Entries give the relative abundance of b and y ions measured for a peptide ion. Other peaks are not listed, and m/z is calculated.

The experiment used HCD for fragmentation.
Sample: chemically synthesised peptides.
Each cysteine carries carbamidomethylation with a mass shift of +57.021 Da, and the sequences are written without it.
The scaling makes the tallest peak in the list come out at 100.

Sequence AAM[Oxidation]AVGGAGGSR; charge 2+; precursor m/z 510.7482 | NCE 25
1) 143.081 2 = b2
2) 175.119 2 = y1
3) 262.151 1 = y2
4) 290.117 19 = b3
5) 319.172 1 = y3
6) 361.154 34 = b4
7) 376.194 5 = y4
8) 439.711 28 = y10++
9) 447.231 2 = y5
10) 460.222 21 = b5
11) 475.230 3 = y11++
12) 504.252 15 = y6
13) 517.244 4 = b6
14) 561.274 100 = y7
15) 574.265 1 = b7
16) 645.302 2 = b8
17) 660.342 33 = y8
18) 731.379 33 = y9
19) 878.415 3 = y10

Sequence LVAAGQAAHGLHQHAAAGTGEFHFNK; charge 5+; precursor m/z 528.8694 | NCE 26
1) 147.113 14 = y1
2) 213.160 100 = b2
3) 261.156 8 = y2
4) 273.145 6 = y4++
5) 284.197 16 = b3
6) 346.679 16 = y5++
7) 408.224 12 = y3
8) 439.711 9 = y7++
9) 462.890 7 = y13+++
10) 488.260 4 = b15+++
11) 490.235 4 = y8++
12) 505.576 4 = y14+++
13) 518.746 4 = y9++
14) 545.283 13 = y4
15) 551.262 5 = y15+++
16) 554.265 14 = y10++
17) 588.308 5 = b19+++
18) 589.783 14 = y11++
19) 625.302 9 = y12++
20) 653.650 22 = y18+++
21) 677.330 25 = y19+++
22) 692.352 14 = y5
23) 693.831 16 = y13++
24) 701.009 35 = y20+++
25) 762.702 46 = y22+++
26) 786.381 23 = y23+++
27) 810.060 10 = y24+++
28) 878.416 12 = y7
29) 1036.485 4 = y9

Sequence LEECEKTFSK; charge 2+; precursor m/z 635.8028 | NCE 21
1) 147.113 12 = y1
2) 234.145 19 = y2
3) 243.134 46 = b2
4) 372.177 14 = b3
5) 381.213 8 = y3
6) 450.218 6 = y7++
7) 482.261 15 = y4
8) 514.740 100 = y8++
9) 532.207 3 = b4
10) 579.261 49 = y9++
11) 610.356 15 = y5
12) 661.250 13 = b5
13) 739.398 10 = y6
14) 789.345 5 = b6
15) 890.392 6 = b7
16) 899.429 23 = y7
17) 1028.472 40 = y8
18) 1037.461 10 = b8
19) 1124.493 11 = b9
20) 1157.514 4 = y9

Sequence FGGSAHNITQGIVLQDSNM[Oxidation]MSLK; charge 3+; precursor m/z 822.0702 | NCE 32
1) 147.113 17 = y1
2) 205.097 5 = b2
3) 260.197 7 = y2
4) 262.119 3 = b3
5) 347.229 24 = y3
6) 370.177 3 = y6++
7) 392.690 2 = b8++
8) 443.214 4 = b9++
9) 478.269 6 = y4
10) 507.244 9 = b10++
11) 535.236 5 = y9++
12) 535.754 77 = b11++
13) 557.247 12 = b6
14) 591.778 4 = y10++
15) 592.296 18 = b12++
16) 625.305 11 = y5
17) 641.831 4 = b13++
18) 671.290 18 = b7
19) 739.348 14 = y6
20) 784.374 34 = b8
21) 826.380 27 = y7
22) 885.421 14 = b9
23) 941.407 46 = y8
24) 993.971 3 = b19++
25) 1013.480 16 = b10
26) 1069.465 33 = y9
27) 1070.501 100 = b11
28) 1182.549 31 = y10
29) 1183.585 54 = b12
30) 1281.618 13 = y11
31) 1282.654 25 = b13
32) 1395.738 3 = b14

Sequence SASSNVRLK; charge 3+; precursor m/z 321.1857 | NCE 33
1) 147.113 100 = y1
2) 159.076 54 = b2
3) 260.197 27 = y2
4) 315.208 44 = y5++
5) 358.724 33 = y6++
6) 416.298 66 = y3
7) 515.366 87 = y4
8) 629.409 96 = y5
9) 716.441 78 = y6

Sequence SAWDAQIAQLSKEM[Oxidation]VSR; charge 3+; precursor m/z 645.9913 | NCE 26
1) 159.076 21 = b2
2) 175.119 2 = y1
3) 262.151 1 = y2
4) 345.156 9 = b3
5) 361.219 1 = y3
6) 383.200 2 = y6++
7) 426.716 3 = y7++
8) 460.183 6 = b4
9) 483.258 5 = y8++
10) 508.255 2 = y4
11) 531.220 4 = b5
12) 547.287 5 = y9++
13) 582.806 26 = y10++
14) 637.297 4 = y5
15) 639.348 26 = y11++
16) 659.278 2 = b6
17) 703.377 28 = y12++
18) 738.896 55 = y13++
19) 772.362 2 = b7
20) 796.409 100 = y14++
21) 837.911 1 = b15++
22) 852.424 8 = y7
23) 881.427 4 = b16++
24) 889.449 72 = y15++
25) 924.967 2 = y16++
26) 965.508 4 = y8
27) 1084.542 1 = b10
28) 1093.567 3 = y9
29) 1164.604 6 = y10
30) 1277.688 2 = y11

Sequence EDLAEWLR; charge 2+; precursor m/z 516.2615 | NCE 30
1) 175.119 19 = y1
2) 245.077 32 = b2
3) 288.203 21 = y2
4) 337.685 1 = y5++
5) 358.161 8 = b3
6) 394.227 3 = y6++
7) 429.198 1 = b4
8) 474.282 67 = y3
9) 603.325 90 = y4
10) 674.362 100 = y5
11) 787.446 35 = y6
12) 902.473 9 = y7